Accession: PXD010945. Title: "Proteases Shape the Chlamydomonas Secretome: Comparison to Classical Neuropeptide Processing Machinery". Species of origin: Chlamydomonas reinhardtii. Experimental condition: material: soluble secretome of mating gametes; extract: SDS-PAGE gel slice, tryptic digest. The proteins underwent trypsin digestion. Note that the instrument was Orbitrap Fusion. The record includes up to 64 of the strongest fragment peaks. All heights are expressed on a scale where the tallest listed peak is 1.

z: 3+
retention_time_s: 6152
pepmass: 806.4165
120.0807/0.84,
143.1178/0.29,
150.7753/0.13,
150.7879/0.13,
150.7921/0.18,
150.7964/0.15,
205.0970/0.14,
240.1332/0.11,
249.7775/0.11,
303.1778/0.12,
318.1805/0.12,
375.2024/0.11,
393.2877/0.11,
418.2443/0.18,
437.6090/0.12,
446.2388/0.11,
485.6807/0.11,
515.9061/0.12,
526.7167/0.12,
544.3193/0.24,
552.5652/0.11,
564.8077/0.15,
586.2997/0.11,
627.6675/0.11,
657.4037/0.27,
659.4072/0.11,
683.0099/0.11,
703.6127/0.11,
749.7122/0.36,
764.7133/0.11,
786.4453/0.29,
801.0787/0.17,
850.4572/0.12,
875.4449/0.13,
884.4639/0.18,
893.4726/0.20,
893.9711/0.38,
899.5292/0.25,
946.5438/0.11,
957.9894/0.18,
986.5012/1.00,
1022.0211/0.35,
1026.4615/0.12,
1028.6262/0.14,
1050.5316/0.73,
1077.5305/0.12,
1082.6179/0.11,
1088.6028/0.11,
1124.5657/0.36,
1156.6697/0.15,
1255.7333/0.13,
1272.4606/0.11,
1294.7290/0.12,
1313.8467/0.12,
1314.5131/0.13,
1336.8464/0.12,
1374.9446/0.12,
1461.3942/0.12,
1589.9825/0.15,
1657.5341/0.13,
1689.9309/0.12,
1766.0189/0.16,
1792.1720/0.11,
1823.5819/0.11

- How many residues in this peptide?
  22 residues long.

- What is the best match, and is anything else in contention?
  GLFGAGESQDEAVEKLELLQQR (confidence 0.98)

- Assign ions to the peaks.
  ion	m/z
y17++	986.5012
imm(F)	120.0807
y19++	1050.5316
y15++ isotope	893.9711
y20+++	749.7122
y18++	1022.0211
a2	143.1178
y6	786.4453
y5	657.4037
y7	899.5292
y4	544.3193
y15++	893.4726
y16++	957.9894
y15-H2O++	884.4639
a5	418.2443
y9	1156.6697
internal-FG	205.0970
y10	1255.7333
y2	303.1778
b3	318.1805
b5	446.2388
b4	375.2024